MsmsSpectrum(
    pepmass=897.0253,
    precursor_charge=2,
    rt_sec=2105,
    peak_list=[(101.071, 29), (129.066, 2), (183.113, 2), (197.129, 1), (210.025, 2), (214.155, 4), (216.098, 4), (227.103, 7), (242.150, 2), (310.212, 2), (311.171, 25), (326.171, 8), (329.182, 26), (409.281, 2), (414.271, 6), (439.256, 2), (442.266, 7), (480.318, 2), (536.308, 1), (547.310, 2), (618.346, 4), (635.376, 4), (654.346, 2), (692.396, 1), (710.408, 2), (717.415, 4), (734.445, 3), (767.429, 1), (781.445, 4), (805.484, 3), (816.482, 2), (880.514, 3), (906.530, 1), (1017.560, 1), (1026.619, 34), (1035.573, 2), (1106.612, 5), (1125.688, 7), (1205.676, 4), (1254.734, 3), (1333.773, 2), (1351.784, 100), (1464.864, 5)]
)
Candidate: ISQIPEVPLVVATEAVK
Certainty: 99%
Modified residues: none
Formula: C82H141N19O25
Theoretical neutral mass: 1792.0346 Da
Precursor error: +0.8 ppm
Intensity explained: 89%
Source protein: Ribosomal protein L4/L1 family (ACA1_288360, L8HIT8)
Residues: 128-144
Protein's organism: Acanthamoeba castellanii
Peak labels: y5+ at 547.310, y6+ at 618.346, y7+ at 717.415, y8+ at 816.482, y10+ at 1026.619, y11+ at 1125.688, y12+ at 1254.734, y13+ at 1351.784, y14+ at 1464.864, b3+ at 329.182, b4+ at 442.266, b7+ at 767.429, y13-H2O+ at 1333.773, b2-H2O+ at 183.113, b3-H2O+ at 311.171, a4+ at 414.271, internal VP at 197.129, internal QI-CO at 214.155, internal SQ at 216.098, internal PE at 227.103, internal QI at 242.150, internal VPL at 310.212, internal PEV at 326.171, internal VPLV at 409.281, internal IPEV at 439.256, internal PLVVA at 480.318, internal PEVPL at 536.308, internal PEVPLV at 635.376, imm(Q) at 101.071

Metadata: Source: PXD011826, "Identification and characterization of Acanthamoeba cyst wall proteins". Species: Acanthamoeba castellanii str. Neff. Experimental condition: strain: Neff; material: purified mature cyst walls. Proteins were proteolysed with trypsin.